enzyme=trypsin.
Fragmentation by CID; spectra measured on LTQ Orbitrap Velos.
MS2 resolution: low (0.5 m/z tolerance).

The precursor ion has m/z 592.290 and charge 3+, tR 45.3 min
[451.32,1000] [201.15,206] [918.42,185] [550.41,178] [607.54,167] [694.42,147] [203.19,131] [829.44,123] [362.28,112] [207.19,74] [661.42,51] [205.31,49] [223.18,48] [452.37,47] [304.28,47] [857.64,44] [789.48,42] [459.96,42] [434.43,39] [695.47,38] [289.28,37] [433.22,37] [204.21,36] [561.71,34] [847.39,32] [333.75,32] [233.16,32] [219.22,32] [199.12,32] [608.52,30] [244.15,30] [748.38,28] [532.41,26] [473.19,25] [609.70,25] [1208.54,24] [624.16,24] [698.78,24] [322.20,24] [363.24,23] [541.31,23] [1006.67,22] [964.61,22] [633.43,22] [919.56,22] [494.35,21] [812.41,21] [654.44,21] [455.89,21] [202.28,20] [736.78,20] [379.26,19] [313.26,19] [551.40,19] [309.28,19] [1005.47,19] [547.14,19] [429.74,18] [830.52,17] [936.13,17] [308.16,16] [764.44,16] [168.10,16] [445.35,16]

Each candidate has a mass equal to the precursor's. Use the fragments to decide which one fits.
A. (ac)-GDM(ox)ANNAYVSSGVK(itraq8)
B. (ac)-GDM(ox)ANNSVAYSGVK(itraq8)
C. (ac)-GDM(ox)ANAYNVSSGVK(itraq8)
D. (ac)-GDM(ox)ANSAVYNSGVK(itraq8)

The answer is B, (ac)-GDM(ox)ANNSVAYSGVK(itraq8). The number of matched b and y ions is 9 for A, 14 for B, 8 for C and 8 for D.

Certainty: 99%
Identified fragments: 451.32 y1 +K(itraq8); 550.41 y2 +V; 607.54 y3 +G; 304.28 y3++; 694.42 y4 +S; 857.64 y5 +Y; 362.28 b3 +(ac)-GDM(ox); 433.22 b4 +A; 661.42 b6 +NN; 748.38 b7 +S; 847.39 b8 +V; 918.42 b9 +A; 459.96 b9++; 541.31 b10++ +Y; 434.43 y1-NH3; 1208.54 b12-NH3; 829.44 b8-H2O or y13-H2O++; 363.24 b3 isotope; 452.37 y1 isotope; 551.40 y2 isotope; 608.52 y3 isotope; 695.47 y4 isotope; 919.56 b9 isotope